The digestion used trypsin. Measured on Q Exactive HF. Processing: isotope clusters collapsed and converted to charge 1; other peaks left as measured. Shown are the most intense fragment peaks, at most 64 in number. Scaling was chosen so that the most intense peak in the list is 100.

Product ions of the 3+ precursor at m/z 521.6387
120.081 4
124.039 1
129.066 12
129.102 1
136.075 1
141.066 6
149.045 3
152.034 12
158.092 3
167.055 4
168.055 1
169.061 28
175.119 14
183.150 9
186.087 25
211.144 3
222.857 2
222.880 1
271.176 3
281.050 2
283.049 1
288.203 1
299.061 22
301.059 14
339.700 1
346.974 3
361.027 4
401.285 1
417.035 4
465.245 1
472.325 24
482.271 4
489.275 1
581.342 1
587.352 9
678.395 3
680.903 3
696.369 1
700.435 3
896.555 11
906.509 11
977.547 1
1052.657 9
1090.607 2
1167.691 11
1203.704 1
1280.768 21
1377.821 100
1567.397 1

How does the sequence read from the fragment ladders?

The 3+ precursor at m/z 521.6387 corresponds to a neutral mass of 1561.894 Da.

We read the y series from the C-terminus, starting from water plus a proton (19.018):
y1 175.119: +156.101 = R
y2 288.203: +113.084 = L/I
y3 401.285: +113.082 = L/I
y4 472.325: +71.040 = A
y5 587.352: +115.027 = D
y6 700.435: +113.083 = L/I
y8 896.555: +196.120 = a gap that may be P + V (this step gives no order)
y9 1052.657: +156.102 = R
y10 1167.691: +115.034 = D
y11 1280.768: +113.077 = L/I
y12 1377.821: +97.053 = P
Last y -> MH+ (whole peptide): 185.08 = a gap that may be A + N, or G + Q (this step gives no order)

Combined: [185.08 Da]PLDR[196.120 Da]LDALLR. These steps give only the mass of each gap. Each L may be isoleucine.

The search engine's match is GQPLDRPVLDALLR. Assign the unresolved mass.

185.08 = GQ (calculated 185.080)
196.120 = PV (calculated 196.121)
Its calculated mass is 1561.894 Da, and the precursor gives 1561.894.

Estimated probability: 99%
Identified fragments: {"158.092": "a2", "169.061": "b2-NH3", "175.119": "y1", "183.150": "int(PL-CO)", "186.087": "b2", "211.144": "int(PL)", "271.176": "y2-NH3", "288.203": "y2", "401.285": "y3", "472.325": "y4", "482.271": "int(PLDR)", "587.352": "y5", "678.395": "int(PLDRPV)", "680.903": "y12-NH3^2", "700.435": "y6", "896.555": "y8", "1052.657": "y9", "1167.691": "y10", "1280.768": "y11", "1377.821": "y12"}